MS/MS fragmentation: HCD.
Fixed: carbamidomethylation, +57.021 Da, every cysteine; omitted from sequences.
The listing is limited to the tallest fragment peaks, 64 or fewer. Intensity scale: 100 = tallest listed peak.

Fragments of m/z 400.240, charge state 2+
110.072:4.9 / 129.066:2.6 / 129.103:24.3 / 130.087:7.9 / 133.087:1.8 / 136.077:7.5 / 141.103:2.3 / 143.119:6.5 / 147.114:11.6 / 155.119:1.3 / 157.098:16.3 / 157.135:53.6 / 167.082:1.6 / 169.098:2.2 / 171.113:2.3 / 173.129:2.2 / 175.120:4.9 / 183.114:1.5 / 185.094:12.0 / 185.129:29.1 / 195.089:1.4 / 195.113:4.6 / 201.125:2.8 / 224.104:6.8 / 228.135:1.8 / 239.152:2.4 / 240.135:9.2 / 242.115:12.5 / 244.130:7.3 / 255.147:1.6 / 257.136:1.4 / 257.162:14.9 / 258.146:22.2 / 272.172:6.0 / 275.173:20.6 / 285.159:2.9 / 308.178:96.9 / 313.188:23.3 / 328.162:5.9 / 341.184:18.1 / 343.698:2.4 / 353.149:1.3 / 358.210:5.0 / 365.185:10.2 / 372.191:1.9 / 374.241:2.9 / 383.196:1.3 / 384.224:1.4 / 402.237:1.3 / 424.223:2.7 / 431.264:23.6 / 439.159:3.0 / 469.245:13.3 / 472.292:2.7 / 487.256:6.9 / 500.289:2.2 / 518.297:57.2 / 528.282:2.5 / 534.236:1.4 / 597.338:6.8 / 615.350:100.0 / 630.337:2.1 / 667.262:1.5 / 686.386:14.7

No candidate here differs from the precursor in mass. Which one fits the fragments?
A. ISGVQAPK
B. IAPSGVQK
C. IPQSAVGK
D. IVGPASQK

Candidate B, IAPSGVQK. A count of matched b and y ions gives 5 for A, 10 for B, 4 for C and 4 for D.

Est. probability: 99%
Fragment ions: 615.350 is y6, 308.178 is y6 2+, 518.297 is y5, 157.135 is a2, 185.129 is b2, 129.103 is y1-H2O, 431.264 is y4, 258.146 is y2-NH3, 275.173 is y2, 341.184 is int PSGV, 157.098 is int GV, 257.162 is y2-H2O, 686.386 is y7, 469.245 is int PSGVQ, 242.115 is int PSG, 185.094 is int PS, 147.114 is y1, 130.087 is y1-NH3, 244.130 is int SGV, 224.104 is int PSG-H2O, 597.338 is y6-H2O, 285.159 is int GVQ, 374.241 is y3, 343.698 is y7 2+, 141.103 is int AP-CO, 169.098 is int AP, 500.289 is y5-H2O, 372.191 is int SGVQ, 228.135 is int VQ, 167.082 is int PS-H2O